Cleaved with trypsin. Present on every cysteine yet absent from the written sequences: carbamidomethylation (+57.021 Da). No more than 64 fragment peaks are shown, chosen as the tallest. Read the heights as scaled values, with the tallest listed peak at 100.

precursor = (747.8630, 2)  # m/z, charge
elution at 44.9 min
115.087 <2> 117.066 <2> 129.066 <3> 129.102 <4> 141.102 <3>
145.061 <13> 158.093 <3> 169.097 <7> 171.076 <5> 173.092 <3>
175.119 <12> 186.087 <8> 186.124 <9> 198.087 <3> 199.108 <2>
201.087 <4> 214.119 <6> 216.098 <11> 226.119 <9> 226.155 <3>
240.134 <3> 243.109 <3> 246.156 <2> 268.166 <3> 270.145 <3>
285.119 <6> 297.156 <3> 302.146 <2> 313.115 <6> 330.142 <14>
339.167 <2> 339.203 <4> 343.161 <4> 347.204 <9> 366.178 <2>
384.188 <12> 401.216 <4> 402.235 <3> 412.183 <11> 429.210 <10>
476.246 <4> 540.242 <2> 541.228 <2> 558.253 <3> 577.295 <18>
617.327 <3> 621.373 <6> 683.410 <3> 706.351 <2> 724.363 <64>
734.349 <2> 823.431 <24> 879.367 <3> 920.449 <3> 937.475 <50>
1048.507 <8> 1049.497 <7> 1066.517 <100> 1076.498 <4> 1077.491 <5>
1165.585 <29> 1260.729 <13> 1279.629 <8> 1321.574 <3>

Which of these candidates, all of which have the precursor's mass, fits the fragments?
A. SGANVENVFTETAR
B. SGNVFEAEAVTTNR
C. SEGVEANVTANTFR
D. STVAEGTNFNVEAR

A

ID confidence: 0.99
Annotation:
- a2, 117.07
- GA internal, 129.07
- b2, 145.06
- y1-NH3, 158.09
- TA internal, 173.09
- y1, 175.12
- AN internal, 186.09
- NV-CO internal, 186.12
- b3-H2O, 198.09
- NV internal, 214.12
- b3, 216.10
- GAN internal, 243.11
- y2, 246.16
- a4, 302.15
- b4-NH3, 313.12
- b4, 330.14
- NVE internal, 343.16
- y3, 347.20
- a5, 401.22
- b5-NH3, 412.18
- b5, 429.21
- y4, 476.25
- b6-H2O, 540.24
- b6-NH3, 541.23
- b6, 558.25
- y5, 577.30
- y6-H2O, 706.35
- y6, 724.36
- y7, 823.43
- y8-NH3, 920.45
- y8, 937.48
- y9-H2O, 1048.51
- y9-NH3, 1049.50
- y9, 1066.52
- y10, 1165.59
- y11, 1279.63